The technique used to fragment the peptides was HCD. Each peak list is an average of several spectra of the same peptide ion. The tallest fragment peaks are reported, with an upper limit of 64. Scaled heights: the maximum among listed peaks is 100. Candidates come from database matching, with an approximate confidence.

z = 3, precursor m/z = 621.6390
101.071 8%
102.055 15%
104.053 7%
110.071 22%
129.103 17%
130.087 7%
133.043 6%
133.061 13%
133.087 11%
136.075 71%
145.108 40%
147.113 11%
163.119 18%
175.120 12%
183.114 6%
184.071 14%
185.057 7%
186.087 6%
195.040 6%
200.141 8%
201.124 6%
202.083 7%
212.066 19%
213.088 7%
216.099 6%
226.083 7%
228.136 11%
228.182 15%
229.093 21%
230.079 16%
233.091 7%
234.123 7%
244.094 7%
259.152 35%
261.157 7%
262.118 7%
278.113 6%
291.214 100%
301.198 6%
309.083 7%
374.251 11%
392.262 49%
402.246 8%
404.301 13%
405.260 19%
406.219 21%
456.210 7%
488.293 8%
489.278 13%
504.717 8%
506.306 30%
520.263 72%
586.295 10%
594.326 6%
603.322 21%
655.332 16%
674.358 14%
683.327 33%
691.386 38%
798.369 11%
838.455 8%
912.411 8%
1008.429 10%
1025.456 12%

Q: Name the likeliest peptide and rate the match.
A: (itraq4)-NFNYNNNFANNTK(itraq4) - 99%

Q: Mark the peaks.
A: y1 291.214, y2 392.262, y3 506.306, y5 691.386, y6 838.455, b1 259.152, b2 406.219, b3 520.263, b4 683.327, b7 1025.456, y2-H2O 374.251, y3-H2O 488.293, y3-NH3 489.278, y4-NH3 603.322, y5-NH3 674.358, b7-NH3 1008.429, a4 655.332, int AN 186.087, int NT 216.099, int NN 229.093, int FN-CO 234.123, int FN 262.118, int NY 278.113, imm Y 136.075, cleaved tag 145.108

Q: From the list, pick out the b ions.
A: b1, b2, b3, b4 and b7.